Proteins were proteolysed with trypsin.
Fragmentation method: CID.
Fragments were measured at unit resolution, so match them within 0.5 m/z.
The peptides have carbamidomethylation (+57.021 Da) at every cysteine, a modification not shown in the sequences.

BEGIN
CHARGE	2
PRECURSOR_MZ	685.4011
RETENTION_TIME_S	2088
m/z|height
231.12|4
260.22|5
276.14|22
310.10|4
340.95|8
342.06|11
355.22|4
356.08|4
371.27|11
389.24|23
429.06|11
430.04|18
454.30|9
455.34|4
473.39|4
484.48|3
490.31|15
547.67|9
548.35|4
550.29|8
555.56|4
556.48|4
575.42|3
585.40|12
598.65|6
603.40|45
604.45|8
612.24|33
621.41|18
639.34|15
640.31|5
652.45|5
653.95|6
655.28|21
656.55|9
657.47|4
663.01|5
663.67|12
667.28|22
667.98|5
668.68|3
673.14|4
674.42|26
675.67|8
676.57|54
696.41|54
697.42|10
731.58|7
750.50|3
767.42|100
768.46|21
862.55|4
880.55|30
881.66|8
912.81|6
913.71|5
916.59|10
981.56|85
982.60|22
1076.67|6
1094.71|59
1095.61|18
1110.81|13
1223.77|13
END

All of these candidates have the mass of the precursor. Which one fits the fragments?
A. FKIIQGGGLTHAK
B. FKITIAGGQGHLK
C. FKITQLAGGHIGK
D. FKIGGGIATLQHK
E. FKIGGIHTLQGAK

Chosen: B (FKITIAGGQGHLK).

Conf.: 0.99
Fragment assignments:
* 260.22 = y2
* 454.30 = y4
* 639.34 = y6
* 696.41 = y7
* 767.42 = y8
* 880.55 = y9
* 981.56 = y10
* 1094.71 = y11
* 276.14 = b2
* 389.24 = b3
* 490.31 = b4
* 603.40 = b5
* 674.42 = b6
* 731.58 = b7
* 916.59 = b9
* 1223.77 = b12
* 862.55 = y9-H2O
* 1076.67 = y11-H2O
* 371.27 = b3-H2O
* 473.39 = b4-NH3
* 585.40 = b5-H2O
* 575.42 = a5
* 612.24 = y12 2+ or b12 2+
* 676.57 = prec-H2O 2+
* 604.45 = b5 iso1
* 640.31 = y6 iso1
* 697.42 = y7 iso1
* 768.46 = y8 iso1
* 881.66 = y9 iso1
* 982.60 = y10 iso1
* 1095.61 = y11 iso1